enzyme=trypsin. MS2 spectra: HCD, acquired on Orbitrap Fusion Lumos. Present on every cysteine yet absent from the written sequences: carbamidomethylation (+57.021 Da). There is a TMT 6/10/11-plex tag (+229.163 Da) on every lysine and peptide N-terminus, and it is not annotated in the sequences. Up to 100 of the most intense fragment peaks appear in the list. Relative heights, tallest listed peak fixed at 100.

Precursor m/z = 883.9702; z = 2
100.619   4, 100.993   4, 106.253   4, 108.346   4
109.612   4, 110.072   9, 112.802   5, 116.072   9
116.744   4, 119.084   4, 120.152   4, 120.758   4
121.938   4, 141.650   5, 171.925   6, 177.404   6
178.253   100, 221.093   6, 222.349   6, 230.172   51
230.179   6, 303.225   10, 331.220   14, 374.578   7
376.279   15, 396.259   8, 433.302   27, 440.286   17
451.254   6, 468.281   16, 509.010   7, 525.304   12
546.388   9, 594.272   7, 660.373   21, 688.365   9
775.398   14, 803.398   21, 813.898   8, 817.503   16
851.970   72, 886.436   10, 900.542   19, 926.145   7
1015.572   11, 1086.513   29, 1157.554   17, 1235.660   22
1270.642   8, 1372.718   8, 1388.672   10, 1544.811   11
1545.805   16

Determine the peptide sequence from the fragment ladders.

Precursor (2+) at m/z 883.9702: neutral mass 1765.926 Da.

y ions, from the C-terminus, starting at water plus a proton (19.018):
y1 376.279: +357.261 = K(+229.16)
y2 433.302: +57.023 = G
y3 546.388: +113.086 = L/I
y 817.503: +271.115 = possibly D + R
Last y ion to whole peptide (MH+): 949.43 = a stretch that the mass alone does not identify

Here is the b series, read from the N-terminus and starting from a proton (1.007):
b1 331.220: +330.213 = T with the terminal +229.16
b2 468.281: +137.061 = H
b3 525.304: +57.023 = G
b4 688.365: +163.061 = Y
b5 803.398: +115.033 = D

The complement of y 817.503 lies 147.04 from b 803.398: M(+15.99)

Reading, N- to C-terminus: THGYDM(ox)<271.115>LGK (unresolved stretches are given as masses). L = Leu or Ile.

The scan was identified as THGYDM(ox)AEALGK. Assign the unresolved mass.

- AEA: calculated 271.117, observed 271.115
Its calculated mass is 1765.907 Da, and the precursor gives 1765.926.

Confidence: 99%
Matched peaks:
376.279: y1
433.302: y2
546.388: y3
817.503: y6
331.220: b1
468.281: b2
525.304: b3
688.365: b4
803.398: b5
900.542: y7-CH4SO
1015.572: y8-CH4SO
1235.660: y10-CH4SO
1372.718: y11-CH4SO
886.436: b6-CH4SO
1086.513: b8-CH4SO
1157.554: b9-CH4SO
1270.642: b10-CH4SO
303.225: a1
440.286: a2
660.373: a4
775.398: a5
851.970: p-CH4SO 2+
110.072: immonium H
230.172: cleaved tag